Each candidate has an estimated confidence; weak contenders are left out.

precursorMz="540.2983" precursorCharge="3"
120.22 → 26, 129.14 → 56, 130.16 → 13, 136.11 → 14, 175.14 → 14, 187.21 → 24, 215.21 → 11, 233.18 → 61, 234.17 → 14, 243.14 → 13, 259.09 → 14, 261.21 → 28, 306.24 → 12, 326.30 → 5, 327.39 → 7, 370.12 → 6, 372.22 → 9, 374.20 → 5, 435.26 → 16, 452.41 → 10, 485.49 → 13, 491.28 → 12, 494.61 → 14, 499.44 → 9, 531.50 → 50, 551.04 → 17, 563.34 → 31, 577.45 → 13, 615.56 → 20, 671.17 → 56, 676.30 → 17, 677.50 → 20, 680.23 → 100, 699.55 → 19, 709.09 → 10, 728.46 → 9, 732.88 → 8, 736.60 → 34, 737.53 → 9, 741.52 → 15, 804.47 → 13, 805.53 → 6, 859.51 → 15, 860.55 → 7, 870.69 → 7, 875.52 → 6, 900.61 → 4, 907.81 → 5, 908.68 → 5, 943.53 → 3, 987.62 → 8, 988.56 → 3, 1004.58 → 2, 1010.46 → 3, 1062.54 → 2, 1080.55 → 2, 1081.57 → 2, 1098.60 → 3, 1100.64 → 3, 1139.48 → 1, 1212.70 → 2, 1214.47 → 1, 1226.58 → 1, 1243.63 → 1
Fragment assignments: imm(F) (120.22); y1-H2O (129.14); a2 (233.18); b2-H2O or y2-H2O (243.14); y2 or b2 (261.21); y3 (374.20); a4 or y12(3+) (491.28); y8(2+) (494.61); y9(2+) (551.04); y10(2+) (615.56); b11-H2O(2+) or y11-H2O(2+) (671.17); y11(2+) or b11(2+) (680.23); y12(2+) (736.60); y7 (859.51); y7 M+1 (860.55); y8 (987.62); y8 M+1 (988.56); y9 (1100.64)
Peptide candidates:
* FLEEIKNQDKLNK (99%)
Theoretical neutral mass: 1617.8726 Da | Precursor mass error: +0.3 ppm | Intensity explained: 51% | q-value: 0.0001 | Species: Mus musculus | Observed mass: 1617.873 Da | Order taken from the database: L2-E3, N7-K10, L11-K13

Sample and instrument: Taxon: Mus musculus. The sample: strain: TX1072 female embryonic stem cell line or derived clone; material: embryonic stem cell nuclear extract; extract: anti-FLAG immunoprecipitation, on-bead digest. Peptides were generated by digestion with trypsin. Recorded with HCD fragmentation (instrument: Orbitrap Fusion). The fragment scans are low resolution (about ±0.5 m/z).